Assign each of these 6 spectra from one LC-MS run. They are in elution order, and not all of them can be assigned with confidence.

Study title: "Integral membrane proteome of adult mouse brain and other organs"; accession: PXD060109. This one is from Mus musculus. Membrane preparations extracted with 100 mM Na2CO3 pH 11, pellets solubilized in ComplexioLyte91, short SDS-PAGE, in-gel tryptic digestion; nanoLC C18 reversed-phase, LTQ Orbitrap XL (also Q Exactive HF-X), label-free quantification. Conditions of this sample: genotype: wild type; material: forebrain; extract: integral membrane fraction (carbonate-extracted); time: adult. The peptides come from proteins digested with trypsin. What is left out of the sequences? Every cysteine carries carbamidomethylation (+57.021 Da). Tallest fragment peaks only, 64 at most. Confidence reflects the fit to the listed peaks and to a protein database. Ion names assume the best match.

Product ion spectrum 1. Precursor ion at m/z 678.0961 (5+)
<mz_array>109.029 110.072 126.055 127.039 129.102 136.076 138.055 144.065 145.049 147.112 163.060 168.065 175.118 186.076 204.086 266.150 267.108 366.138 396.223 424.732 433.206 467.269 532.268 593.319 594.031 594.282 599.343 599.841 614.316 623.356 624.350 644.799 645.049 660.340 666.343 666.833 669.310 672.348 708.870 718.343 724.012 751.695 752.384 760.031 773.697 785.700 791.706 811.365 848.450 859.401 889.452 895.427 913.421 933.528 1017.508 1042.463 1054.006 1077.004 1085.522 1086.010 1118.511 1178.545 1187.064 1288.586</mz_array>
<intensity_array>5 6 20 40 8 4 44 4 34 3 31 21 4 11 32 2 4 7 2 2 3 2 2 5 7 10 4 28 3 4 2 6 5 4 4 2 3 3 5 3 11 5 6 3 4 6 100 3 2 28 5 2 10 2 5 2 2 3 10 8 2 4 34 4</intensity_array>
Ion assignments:
- 110.072: imm. H
- 138.055: oxonium HexNAc fragment
- 144.065: oxonium HexNAc fragment
- 168.065: oxonium HexNAc-2H2O
- 175.118: y1
- 186.076: oxonium HexNAc-H2O
- 204.086: oxonium HexNAc
- 267.108: b2
- 366.138: oxonium HexHexNAc
- 594.031: Y1++++
- 594.282: Y1++++ M+1
- 623.356: y5
- 644.799: Y2++++
- 645.049: Y2++++ M+1
- 666.343: y11++
- 724.012: Y0+++
- 752.384: y6
- 791.706: Y1+++
- 859.401: Y2+++
- 889.452: y7
- 913.421: Y3+++
- 1017.508: y8
- 1085.522: Y0++
- 1187.064: Y1++
- 1288.586: Y2++
Plausible peptides:
#1 HEN[Glycan:HexNAc2Hex5]NTKDNSIQHEFSLTR 90%

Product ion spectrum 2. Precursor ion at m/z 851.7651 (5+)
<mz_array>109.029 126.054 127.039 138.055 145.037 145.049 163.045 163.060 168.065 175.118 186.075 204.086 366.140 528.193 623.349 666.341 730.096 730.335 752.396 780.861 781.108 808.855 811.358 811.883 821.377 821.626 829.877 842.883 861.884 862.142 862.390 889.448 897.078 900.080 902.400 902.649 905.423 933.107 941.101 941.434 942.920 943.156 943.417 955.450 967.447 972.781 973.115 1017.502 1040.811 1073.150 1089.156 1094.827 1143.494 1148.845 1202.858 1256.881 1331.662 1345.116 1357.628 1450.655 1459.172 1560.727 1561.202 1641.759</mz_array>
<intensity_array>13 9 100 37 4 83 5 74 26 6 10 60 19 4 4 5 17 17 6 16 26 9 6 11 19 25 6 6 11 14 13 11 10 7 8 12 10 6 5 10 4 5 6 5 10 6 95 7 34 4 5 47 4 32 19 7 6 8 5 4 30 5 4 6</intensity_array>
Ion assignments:
- 138.055: oxonium HexNAc fragment
- 168.065: oxonium HexNAc-2H2O
- 175.118: y1
- 186.075: oxonium HexNAc-H2O
- 204.086: oxonium HexNAc
- 366.140: oxonium HexHexNAc
- 528.193: oxonium Hex2HexNAc
- 623.349: y5
- 666.341: y11++
- 730.096: Y1++++
- 752.396: y6
- 780.861: Y2++++
- 781.108: Y2++++ M+1
- 811.358: b6
- 821.377: Y3++++
- 821.626: Y3++++ M+1
- 861.884: Y4++++
- 862.142: Y4++++ M+1
- 862.390: Y4++++ M+2
- 889.448: y7
- 902.400: Y5++++
- 902.649: Y5++++ M+1
- 905.423: Y0+++
- 973.115: Y1+++
- 1017.502: y8
- 1040.811: Y2+++
- 1094.827: Y3+++
- 1148.845: Y4+++
- 1202.858: Y5+++
- 1331.662: y11
- 1357.628: Y0++
- 1459.172: Y1++
- 1560.727: Y2++
- 1641.759: Y3++
Plausible peptides:
#1 LDCRHEN[Glycan:HexNAc2Hex7]NTKDNSIQHEFSLTR 90%

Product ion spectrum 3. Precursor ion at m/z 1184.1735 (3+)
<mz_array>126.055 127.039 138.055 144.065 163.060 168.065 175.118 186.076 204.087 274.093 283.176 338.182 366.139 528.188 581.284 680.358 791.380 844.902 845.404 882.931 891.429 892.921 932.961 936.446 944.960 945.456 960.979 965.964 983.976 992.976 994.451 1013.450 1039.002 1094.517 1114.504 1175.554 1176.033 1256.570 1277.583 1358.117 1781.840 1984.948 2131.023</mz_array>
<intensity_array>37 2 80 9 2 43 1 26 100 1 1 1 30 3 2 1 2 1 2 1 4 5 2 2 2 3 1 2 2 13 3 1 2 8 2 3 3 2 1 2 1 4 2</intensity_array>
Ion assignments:
- 138.055: oxonium HexNAc fragment
- 144.065: oxonium HexNAc fragment
- 168.065: oxonium HexNAc-2H2O
- 175.118: y1
- 186.076: oxonium HexNAc-H2O
- 204.087: oxonium HexNAc
- 283.176: internal-PGK
- 338.182: y2
- 366.139: oxonium HexHexNAc
- 528.188: oxonium Hex2HexNAc
- 581.284: y4
- 680.358: y5
- 791.380: y14++
- 891.429: Y0++
- 992.976: Y1++
- 1013.450: y8
- 1094.517: Y2++
- 1114.504: y9
- 1175.554: Y3++
- 1256.570: Y4++
- 1781.840: Y0
- 1984.948: Y1
- 2131.023: Y1+Fuc
Plausible peptides:
#1 ISPGKN[Glycan:HexNAc4Hex5Fuc1]ATGM[Oxidation]EVGWYR 90%

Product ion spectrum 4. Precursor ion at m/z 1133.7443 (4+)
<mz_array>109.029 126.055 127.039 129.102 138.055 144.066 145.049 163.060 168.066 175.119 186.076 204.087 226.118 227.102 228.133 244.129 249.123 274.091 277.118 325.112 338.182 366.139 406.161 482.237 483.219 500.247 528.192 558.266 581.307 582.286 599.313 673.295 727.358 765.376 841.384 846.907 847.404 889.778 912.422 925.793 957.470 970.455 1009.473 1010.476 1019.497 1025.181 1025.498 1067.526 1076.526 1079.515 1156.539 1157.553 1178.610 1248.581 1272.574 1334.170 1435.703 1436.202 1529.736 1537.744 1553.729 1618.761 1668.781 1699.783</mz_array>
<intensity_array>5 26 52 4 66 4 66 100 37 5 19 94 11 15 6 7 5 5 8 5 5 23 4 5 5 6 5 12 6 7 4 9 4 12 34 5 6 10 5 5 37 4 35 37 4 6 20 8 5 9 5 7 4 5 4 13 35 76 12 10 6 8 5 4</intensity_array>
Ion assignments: no ion series assigned
Plausible peptides: no reliable match

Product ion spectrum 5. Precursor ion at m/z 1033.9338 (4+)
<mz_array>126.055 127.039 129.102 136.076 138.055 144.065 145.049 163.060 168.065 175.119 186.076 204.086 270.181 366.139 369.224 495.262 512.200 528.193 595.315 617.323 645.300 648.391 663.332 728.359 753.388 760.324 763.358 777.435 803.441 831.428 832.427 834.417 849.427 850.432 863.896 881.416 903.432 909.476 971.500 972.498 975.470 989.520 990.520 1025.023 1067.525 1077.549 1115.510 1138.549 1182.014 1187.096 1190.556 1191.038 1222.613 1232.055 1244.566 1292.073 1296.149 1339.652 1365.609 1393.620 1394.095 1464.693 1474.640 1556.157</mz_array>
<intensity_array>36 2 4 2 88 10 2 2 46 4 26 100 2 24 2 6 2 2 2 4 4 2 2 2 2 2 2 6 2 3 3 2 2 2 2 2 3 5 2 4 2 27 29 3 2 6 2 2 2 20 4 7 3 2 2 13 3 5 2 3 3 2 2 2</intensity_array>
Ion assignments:
- 136.076: imm. Y
- 138.055: oxonium HexNAc fragment
- 144.065: oxonium HexNAc fragment
- 168.065: oxonium HexNAc-2H2O
- 175.119: y1
- 186.076: oxonium HexNAc-H2O
- 204.086: oxonium HexNAc
- 366.139: oxonium HexHexNAc
- 512.200: oxonium HexHexNAcFuc
- 528.193: oxonium Hex2HexNAc
- 645.300: y5
- 760.324: y6
- 803.441: b6
- 1190.556: Y0++
- 1292.073: Y1++
- 1393.620: Y2++
- 1474.640: Y3++
Plausible peptides:
#1 FKLDWLGNCSGLNDDSYGYR carrying about 1753 Da of N-glycan of unsettled composition 90%

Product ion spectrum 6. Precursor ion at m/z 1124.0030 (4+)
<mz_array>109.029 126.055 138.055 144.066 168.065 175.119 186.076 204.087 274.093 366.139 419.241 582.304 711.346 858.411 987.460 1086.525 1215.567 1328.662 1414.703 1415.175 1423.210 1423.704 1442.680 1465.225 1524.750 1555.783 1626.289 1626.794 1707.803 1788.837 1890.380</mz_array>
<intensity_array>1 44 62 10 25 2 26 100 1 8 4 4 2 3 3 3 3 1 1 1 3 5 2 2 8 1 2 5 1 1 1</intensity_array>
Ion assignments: no ion series assigned
Plausible peptides: unknown